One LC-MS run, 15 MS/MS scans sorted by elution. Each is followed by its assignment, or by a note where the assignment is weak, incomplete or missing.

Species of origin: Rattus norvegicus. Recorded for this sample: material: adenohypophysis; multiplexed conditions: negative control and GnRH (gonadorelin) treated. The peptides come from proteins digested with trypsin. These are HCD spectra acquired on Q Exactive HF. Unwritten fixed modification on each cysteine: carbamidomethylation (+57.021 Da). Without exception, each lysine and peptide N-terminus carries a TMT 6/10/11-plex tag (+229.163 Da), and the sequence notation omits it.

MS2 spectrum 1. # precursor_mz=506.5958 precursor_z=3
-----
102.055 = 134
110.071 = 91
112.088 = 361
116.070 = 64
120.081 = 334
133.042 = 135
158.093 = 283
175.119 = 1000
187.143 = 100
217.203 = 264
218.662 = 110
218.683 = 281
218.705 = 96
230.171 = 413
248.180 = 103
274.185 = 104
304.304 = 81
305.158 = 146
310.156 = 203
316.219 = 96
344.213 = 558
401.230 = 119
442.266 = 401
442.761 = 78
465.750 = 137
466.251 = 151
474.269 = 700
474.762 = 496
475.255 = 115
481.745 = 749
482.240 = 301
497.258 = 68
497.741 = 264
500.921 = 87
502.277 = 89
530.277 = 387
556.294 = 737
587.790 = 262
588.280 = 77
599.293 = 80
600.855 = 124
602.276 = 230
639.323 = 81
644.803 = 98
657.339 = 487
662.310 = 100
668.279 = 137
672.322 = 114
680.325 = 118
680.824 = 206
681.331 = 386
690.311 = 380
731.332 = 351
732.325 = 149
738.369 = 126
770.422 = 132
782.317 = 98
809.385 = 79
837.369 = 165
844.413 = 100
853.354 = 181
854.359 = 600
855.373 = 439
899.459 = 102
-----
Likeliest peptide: NPDTIEQCRR [99%]
Mods: only the fixed ones | Theoretical neutral mass: 1516.7619 Da | Backbone bonds with an ion: 6 of 9 | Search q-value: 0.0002
Explained peaks: y1 (175.119), y7++ (481.745), b3 (556.294), b1 (344.213), b4 (657.339), tag ion (230.171), immonium R-NH3 (112.088), y5-NH3 (731.332), y1-NH3 (158.093), y9++ (587.790), y4-NH3 (602.276), y4++ (310.156), immonium C(cam) (133.042), immonium E (102.055), b5 (770.422), b9++ (672.322), b6 (899.459), y6-NH3 (844.413), a1 (316.219), precursor-NH3+++ (500.921), b4-H2O (639.323)

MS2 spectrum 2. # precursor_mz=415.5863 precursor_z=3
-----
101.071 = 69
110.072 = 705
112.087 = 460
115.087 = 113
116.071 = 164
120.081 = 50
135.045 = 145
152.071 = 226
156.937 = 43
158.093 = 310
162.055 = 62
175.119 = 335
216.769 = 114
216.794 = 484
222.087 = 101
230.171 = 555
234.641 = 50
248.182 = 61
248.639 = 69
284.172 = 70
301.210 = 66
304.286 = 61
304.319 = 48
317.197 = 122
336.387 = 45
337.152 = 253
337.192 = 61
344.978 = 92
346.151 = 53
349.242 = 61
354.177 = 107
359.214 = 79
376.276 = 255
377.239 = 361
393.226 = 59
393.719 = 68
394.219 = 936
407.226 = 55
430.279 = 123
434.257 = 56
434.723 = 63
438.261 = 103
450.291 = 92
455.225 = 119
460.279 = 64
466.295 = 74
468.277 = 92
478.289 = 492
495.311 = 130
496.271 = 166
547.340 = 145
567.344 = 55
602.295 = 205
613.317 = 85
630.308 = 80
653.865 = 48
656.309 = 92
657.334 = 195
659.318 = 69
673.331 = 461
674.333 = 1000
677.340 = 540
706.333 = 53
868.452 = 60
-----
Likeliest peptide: HTPLHLAAR [95%]
Mods: only the fixed ones | Theoretical neutral mass: 1243.7352 Da | Backbone bonds with an ion: 5 of 8 | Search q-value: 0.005
Explained peaks: immonium H (110.072), tag ion (230.171), immonium R-NH3 (112.087), y1 (175.119), y1-NH3 (158.093), y4 (430.279), y3 (317.197), b2 (468.277), y5++ (284.172), y5 (567.344), b2++ (234.641)

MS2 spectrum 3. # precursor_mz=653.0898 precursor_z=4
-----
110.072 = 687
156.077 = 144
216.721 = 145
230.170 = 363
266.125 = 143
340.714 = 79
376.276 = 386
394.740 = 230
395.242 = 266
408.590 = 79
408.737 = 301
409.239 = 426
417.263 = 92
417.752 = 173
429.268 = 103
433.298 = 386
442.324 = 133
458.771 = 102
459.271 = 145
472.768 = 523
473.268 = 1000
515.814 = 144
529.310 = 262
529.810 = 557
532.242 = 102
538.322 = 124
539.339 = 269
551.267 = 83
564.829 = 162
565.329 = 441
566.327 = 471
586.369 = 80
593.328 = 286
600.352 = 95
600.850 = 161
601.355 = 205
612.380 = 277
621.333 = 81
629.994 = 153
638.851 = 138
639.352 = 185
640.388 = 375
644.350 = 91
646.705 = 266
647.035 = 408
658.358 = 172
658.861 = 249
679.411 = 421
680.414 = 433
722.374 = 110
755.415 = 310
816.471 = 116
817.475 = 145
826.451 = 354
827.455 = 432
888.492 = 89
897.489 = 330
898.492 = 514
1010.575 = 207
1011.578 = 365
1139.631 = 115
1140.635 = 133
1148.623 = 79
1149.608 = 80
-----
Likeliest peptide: VIHTGEKPYECDECGK [90%]
Mods: only the fixed ones | Theoretical neutral mass: 2608.3234 Da | Backbone bonds with an ion: 6 of 15 | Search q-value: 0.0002
Explained peaks: immonium H (110.072), y1 (376.276), y2 (433.298), tag ion (230.170), y3 (593.328), b7++ (612.380), b12+++ (629.994), b2 (442.324), y4 (722.374), b7+++ (408.590)
Another precursor seems to contribute: AQHLHQLAADTYK [z=3] - b2 (429.268), y2 (539.339), b3 (566.327), y3 (640.388), b4 (679.411), y4 (755.415), b5 (816.471), y5 (826.451), y6 (897.489), y7 (1010.575)

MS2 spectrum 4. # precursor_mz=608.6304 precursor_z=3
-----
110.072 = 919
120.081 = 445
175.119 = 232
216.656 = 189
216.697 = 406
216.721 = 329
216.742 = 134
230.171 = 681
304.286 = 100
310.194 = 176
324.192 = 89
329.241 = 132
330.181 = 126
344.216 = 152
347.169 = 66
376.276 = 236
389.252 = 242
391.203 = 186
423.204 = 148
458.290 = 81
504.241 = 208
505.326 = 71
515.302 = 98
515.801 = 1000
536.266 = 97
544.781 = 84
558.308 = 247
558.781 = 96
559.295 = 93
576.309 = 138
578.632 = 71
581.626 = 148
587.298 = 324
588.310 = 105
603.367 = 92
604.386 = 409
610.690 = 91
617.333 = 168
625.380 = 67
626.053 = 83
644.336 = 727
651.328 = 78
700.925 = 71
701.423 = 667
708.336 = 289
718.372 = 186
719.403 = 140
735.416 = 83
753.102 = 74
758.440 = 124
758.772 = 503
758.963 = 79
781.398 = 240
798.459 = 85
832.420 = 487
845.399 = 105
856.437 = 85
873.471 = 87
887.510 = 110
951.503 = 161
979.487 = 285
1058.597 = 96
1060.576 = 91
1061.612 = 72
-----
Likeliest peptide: NCLTNFHGM(+15.99)DLTR [99%]
Mods: oxidation on M9 | Theoretical neutral mass: 1822.8657 Da | Backbone bonds with an ion: 10 of 12 | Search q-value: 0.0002
Explained peaks: immonium H (110.072), y6-CH4SO (644.336), tag ion (230.171), b5 (832.420), immonium F (120.081), b8++ (587.298), y6 (708.336), b6 (979.487), y3 (389.252), y7-CH4SO (781.398), y1 (175.119), b2 (504.241), b4 (718.372), y7-CH4SO++ (391.203), b3 (617.333), b1 (344.216), y7++ (423.204), y7 (845.399), b7++ (558.781)

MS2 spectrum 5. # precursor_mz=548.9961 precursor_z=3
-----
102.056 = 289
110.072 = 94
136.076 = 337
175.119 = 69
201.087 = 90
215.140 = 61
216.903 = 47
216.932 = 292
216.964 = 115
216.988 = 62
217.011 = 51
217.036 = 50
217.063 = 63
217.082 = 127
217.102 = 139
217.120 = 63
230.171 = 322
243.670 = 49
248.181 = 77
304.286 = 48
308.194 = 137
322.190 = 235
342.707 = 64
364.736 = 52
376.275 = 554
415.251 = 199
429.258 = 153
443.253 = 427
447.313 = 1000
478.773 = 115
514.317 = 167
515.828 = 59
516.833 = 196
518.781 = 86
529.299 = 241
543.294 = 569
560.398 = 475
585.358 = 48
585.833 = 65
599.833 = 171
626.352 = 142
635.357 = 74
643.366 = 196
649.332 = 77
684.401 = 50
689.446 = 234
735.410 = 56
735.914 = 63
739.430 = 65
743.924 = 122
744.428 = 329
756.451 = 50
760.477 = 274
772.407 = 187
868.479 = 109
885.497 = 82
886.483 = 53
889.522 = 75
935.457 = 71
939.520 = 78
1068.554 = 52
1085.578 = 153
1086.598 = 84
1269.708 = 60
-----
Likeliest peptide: RQELEAELAK [99%]
Mods: only the fixed ones | Theoretical neutral mass: 1643.9612 Da | Backbone bonds with an ion: 7 of 9 | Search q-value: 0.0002
Explained peaks: y2 (447.313), b7++ (543.294), y1 (376.275), y3 (560.398), b5++ (443.253), tag ion (230.171), immonium E (102.056), y5 (760.477), b3++ (322.190), y4 (689.446), b3 (643.366), b8++ (599.833), b7 (1085.578), b3-NH3 (626.352), b6++ (478.773), b5-NH3 (868.479), internal EA (201.087), b5 (885.497), b6-NH3 (939.520), y6 (889.522), b9++ (635.357), b4-NH3 (739.430), b9 (1269.708), b7-NH3 (1068.554), b4 (756.451)

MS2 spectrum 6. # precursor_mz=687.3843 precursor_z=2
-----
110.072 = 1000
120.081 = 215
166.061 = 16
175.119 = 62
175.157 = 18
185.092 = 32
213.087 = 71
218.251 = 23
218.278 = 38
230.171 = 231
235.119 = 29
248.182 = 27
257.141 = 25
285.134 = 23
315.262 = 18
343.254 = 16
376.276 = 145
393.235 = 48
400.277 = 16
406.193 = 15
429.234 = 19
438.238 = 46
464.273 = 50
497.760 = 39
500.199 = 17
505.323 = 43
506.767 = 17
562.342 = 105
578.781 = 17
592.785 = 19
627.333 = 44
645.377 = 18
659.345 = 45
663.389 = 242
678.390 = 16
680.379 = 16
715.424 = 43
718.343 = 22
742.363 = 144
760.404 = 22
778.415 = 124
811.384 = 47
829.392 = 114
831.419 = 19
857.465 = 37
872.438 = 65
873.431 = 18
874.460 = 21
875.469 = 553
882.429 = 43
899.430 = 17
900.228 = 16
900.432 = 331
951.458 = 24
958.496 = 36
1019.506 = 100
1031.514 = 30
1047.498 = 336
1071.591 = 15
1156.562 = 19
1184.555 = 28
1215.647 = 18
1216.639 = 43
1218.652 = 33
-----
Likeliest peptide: LGLSDNEIQR [90%]
Mods: only the fixed ones | Theoretical neutral mass: 1372.7513 Da | Backbone bonds with an ion: 6 of 9 | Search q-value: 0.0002
Explained peaks: tag ion (230.171), y1 (175.119), y5 (659.345), b5 (715.424), b7 (958.496), y9 (1031.514), a1 (315.262), b1 (343.254), b2 (400.277), b8 (1071.591)

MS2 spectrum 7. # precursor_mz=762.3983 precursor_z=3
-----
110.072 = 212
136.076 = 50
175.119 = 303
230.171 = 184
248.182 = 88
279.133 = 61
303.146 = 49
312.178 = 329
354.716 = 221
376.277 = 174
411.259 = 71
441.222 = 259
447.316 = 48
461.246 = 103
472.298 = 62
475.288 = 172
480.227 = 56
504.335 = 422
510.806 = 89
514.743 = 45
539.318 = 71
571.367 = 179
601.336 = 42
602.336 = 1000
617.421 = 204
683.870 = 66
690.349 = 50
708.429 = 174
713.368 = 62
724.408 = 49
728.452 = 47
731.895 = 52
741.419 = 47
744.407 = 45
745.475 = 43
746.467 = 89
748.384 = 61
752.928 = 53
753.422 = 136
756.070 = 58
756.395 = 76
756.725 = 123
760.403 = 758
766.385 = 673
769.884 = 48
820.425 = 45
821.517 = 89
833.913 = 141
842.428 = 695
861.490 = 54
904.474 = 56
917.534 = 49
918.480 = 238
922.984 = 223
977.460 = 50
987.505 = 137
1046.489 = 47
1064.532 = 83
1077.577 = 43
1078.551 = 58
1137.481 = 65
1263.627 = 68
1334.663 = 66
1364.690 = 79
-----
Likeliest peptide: GSLDYRPLTTADPIDEHR [90%]
Mods: only the fixed ones | Theoretical neutral mass: 2284.1651 Da | Backbone bonds with an ion: 6 of 17 | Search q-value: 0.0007
Explained peaks: b4 (602.336), b12++ (760.403), y14++ (842.428), y6 (766.385), y2 (312.178), y1 (175.119), y3 (441.222), b15++ (922.984), immonium H (110.072), tag ion (230.171), y14-NH3++ (833.913), b16++ (987.505), precursor-NH3+++ (756.725), y12 (1364.690), precursor-H2O+++ (756.395), b6-NH3 (904.474), immonium Y (136.076)

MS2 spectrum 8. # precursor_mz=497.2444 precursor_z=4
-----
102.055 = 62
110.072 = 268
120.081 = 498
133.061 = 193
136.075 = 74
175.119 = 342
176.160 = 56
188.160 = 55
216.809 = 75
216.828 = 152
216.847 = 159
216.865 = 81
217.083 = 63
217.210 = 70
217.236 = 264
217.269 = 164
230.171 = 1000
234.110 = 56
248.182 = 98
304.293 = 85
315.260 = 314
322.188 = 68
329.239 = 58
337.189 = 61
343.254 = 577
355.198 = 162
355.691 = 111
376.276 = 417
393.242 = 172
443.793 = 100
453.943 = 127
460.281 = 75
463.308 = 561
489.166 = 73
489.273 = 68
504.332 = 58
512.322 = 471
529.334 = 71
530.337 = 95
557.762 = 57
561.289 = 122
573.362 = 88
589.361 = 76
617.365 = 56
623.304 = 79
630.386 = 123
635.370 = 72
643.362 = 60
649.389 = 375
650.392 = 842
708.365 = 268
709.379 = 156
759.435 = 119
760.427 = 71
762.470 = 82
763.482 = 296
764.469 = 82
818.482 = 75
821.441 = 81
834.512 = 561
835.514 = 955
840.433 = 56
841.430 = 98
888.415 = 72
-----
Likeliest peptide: FMDQHPEM(+15.99)DFSK [90%]
Mods: oxidation on M8 | Theoretical neutral mass: 1984.9429 Da | Backbone bonds with an ion: 5 of 11 | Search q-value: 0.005
Explained peaks: tag ion (230.171), y2 (463.308), immonium F (120.081), y1 (376.276), immonium H (110.072), b3 (623.304), b5 (888.415), immonium E (102.055), b7++ (557.762)

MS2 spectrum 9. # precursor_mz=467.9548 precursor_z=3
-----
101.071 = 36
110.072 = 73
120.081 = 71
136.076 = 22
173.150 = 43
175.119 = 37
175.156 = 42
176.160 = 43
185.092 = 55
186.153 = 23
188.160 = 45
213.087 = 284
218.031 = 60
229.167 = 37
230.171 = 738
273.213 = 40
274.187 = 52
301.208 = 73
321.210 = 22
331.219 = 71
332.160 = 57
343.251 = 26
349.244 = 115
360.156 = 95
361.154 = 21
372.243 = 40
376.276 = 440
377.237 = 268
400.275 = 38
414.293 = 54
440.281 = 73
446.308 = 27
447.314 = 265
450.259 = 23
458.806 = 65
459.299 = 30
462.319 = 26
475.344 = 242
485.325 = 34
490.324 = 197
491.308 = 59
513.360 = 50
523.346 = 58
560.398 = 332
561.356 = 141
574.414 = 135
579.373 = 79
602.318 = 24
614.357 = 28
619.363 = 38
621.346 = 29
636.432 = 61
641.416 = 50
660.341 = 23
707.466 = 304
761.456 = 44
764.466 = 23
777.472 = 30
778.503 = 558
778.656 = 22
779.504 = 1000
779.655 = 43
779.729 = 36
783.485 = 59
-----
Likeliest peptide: GLLQAAQDK [90%]
Mods: only the fixed ones | Theoretical neutral mass: 1400.8393 Da | Backbone bonds with an ion: 6 of 8 | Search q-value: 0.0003
Explained peaks: tag ion (230.171), y1 (376.276), b6 (783.485), y2 (491.308), b4 (641.416), b3 (513.360), b2 (400.275), y3 (619.363), immonium Q (101.071)

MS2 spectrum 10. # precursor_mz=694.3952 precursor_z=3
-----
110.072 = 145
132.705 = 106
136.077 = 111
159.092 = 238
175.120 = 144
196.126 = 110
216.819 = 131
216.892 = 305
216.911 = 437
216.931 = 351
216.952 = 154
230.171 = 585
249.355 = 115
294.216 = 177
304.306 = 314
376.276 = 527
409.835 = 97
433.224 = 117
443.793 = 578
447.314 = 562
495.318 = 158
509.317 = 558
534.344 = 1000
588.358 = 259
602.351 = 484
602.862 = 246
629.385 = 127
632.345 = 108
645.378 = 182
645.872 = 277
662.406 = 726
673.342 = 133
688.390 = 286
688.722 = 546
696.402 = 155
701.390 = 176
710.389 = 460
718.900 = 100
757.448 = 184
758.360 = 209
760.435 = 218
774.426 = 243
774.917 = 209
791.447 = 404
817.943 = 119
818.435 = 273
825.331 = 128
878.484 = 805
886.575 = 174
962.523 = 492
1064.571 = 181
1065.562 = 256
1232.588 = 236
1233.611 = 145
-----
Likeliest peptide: KLGEMWSEQSAK [99%]
Mods: only the fixed ones | Theoretical neutral mass: 2080.1595 Da | Backbone bonds with an ion: 9 of 11 | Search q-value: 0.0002
Explained peaks: y3 (534.344), y6 (878.484), y4 (662.406), tag ion (230.171), b4++ (443.793), y2 (447.314), b5++ (509.317), precursor-NH3+++ (688.722), y1 (376.276), b6++ (602.351), b8++ (710.389), y5 (791.447), precursor-H2O+++ (688.390), b7++ (645.872), b9++ (774.426), immonium W (159.092), y4-NH3 (645.378), y7 (1064.571), b1++ (294.216), b8-H2O++ (701.390), b4 (886.575), b10++ (817.943)

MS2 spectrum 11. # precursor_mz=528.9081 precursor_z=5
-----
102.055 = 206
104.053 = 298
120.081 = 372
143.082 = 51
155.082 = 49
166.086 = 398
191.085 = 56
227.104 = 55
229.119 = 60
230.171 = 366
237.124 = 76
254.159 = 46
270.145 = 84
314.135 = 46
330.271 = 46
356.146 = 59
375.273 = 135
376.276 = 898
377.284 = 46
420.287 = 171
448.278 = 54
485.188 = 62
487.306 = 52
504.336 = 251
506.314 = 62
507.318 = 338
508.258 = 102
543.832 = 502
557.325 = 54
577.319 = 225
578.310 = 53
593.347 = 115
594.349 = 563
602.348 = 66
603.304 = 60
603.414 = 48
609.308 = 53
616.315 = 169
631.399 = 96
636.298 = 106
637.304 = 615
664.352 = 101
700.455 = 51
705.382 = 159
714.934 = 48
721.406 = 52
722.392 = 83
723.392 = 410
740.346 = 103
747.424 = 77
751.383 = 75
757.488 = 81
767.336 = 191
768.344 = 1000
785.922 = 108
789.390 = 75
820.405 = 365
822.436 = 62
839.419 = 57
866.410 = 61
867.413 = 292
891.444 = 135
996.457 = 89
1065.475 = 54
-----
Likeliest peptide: EAGELKPEEEITVGPVQK [99%]
Mods: only the fixed ones | Theoretical neutral mass: 2639.4990 Da | Backbone bonds with an ion: 8 of 17 | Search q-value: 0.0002
Explained peaks: y1 (376.276), b6++ (543.832), tag ion (230.171), y2 (504.336), immonium E (102.055), b4 (616.315), b10++ (785.922), y5 (757.488), internal PEEE (485.188), internal PEE (356.146), y2-NH3 (487.306), b9++ (721.406), y4 (700.455)

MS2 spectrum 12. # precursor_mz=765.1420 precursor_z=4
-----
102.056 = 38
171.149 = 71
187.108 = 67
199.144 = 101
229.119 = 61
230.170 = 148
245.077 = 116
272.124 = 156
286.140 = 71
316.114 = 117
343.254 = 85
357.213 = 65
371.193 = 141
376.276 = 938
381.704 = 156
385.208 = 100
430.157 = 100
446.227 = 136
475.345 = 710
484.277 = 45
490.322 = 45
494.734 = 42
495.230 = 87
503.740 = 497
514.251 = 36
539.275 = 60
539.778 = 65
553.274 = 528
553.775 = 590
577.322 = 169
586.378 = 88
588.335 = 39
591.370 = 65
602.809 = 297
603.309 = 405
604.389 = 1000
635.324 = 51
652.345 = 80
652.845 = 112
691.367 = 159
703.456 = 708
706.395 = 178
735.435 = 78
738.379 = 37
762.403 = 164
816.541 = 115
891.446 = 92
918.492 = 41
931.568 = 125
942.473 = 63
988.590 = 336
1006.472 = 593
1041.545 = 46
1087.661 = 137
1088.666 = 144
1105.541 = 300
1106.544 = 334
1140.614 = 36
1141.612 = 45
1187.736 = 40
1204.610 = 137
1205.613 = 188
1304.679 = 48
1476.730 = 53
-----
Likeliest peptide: NMITGTAPLDGCILVVAANDGPM(+15.99)PQTR [35%]; NM(+15.99)ITGTAPLDGCILVVAANDGPMPQTR [10%]; anything else [55%]
These differ only in where the modification sits.
Explained peaks for the first candidate: tag ion (230.170), b7 (918.492), b3 (588.335)
Another precursor seems to contribute: M(+15.99)SINAEDVVVGDLVEVK [z=3] - y1 (376.276), y2 (475.345), b3 (577.322), y3 (604.389), b4 (691.367), y4 (703.456), b5 (762.403), y5 (816.541), b6 (891.446), y6 (931.568), y7 (988.590), b7 (1006.472), y8 (1087.661), b8 (1105.541), b9 (1204.610)

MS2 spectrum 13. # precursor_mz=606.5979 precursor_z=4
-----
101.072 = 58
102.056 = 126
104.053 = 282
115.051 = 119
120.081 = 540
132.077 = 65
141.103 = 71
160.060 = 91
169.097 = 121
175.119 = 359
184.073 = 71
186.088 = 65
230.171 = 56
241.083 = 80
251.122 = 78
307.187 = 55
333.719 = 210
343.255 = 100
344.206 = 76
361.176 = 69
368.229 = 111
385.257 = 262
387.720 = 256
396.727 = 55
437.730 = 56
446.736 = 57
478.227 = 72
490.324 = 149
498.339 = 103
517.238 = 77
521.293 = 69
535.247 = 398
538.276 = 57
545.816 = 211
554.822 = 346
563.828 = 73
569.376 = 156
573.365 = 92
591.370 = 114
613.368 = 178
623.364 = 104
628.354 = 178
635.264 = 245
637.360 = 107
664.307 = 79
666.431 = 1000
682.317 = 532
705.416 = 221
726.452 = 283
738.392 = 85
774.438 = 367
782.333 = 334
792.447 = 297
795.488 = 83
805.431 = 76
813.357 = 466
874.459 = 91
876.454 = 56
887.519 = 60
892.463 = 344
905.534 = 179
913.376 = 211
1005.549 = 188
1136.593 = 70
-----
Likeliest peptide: VFHLPTTTFIGGQEPALPLR [99%]
Mods: only the fixed ones | Theoretical neutral mass: 2422.3576 Da | Backbone bonds with an ion: 9 of 19 | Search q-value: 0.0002
Explained peaks: y6 (666.431), immonium F (120.081), y1 (175.119), b8-H2O++ (554.822), b4 (726.452), y3 (385.257), y6++ (333.719), b9-H2O++ (628.354), b3 (613.368), y5 (569.376), immonium E (102.056), y3-NH3 (368.229), b9++ (637.360), y4 (498.339), b8++ (563.828), immonium Q (101.072), tag ion (230.171), b3++ (307.187)

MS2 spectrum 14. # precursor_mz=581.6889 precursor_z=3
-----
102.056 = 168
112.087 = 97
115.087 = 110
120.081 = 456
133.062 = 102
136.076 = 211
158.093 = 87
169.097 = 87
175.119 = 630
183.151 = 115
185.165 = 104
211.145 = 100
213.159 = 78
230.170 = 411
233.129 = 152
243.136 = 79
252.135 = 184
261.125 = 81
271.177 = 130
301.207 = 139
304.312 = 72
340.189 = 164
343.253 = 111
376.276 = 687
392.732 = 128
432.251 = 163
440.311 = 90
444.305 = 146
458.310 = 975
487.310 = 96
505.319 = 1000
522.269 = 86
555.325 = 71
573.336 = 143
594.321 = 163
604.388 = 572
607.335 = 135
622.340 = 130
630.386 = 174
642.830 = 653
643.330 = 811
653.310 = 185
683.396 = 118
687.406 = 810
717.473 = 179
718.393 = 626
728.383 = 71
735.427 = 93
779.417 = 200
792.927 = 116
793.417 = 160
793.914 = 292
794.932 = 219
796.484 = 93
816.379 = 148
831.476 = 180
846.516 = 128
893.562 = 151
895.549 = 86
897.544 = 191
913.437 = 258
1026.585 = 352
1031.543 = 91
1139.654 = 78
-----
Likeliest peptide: TIWGPLELVEK [99%]
Mods: only the fixed ones | Theoretical neutral mass: 1742.0384 Da | Backbone bonds with an ion: 8 of 10 | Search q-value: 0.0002
Explained peaks: y2 (505.319), b4 (687.406), y1 (376.276), y3 (604.388), tag ion (230.170), b7 (1026.585), b6 (897.544), y4 (717.473), b3 (630.386), immonium E (102.056), internal PLE (340.189), b2 (444.305), y5 (846.516), y2-H2O (487.310)

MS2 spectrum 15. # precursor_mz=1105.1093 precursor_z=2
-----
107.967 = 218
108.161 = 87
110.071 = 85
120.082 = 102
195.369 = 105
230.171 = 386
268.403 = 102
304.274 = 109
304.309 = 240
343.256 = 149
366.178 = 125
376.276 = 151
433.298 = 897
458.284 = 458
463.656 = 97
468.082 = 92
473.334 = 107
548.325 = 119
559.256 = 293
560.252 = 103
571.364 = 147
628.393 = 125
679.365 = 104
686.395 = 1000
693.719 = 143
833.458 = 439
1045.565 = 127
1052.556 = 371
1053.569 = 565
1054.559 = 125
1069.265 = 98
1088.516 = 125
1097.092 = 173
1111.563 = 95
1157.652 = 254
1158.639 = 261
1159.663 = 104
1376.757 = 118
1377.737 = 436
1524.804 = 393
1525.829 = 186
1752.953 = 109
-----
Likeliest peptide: LDLDFPNLPYLMDGK [99%]
Mods: only the fixed ones | Theoretical neutral mass: 2208.1906 Da | Backbone bonds with an ion: 10 of 14 | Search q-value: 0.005
Explained peaks: b4 (686.395), y2 (433.298), b2 (458.284), b5 (833.458), tag ion (230.171), y7 (1052.556), b8 (1157.652), y1 (376.276), b1 (343.256), b3 (571.364), y3 (548.325), y10 (1376.757), y4 (679.365), immonium F (120.082)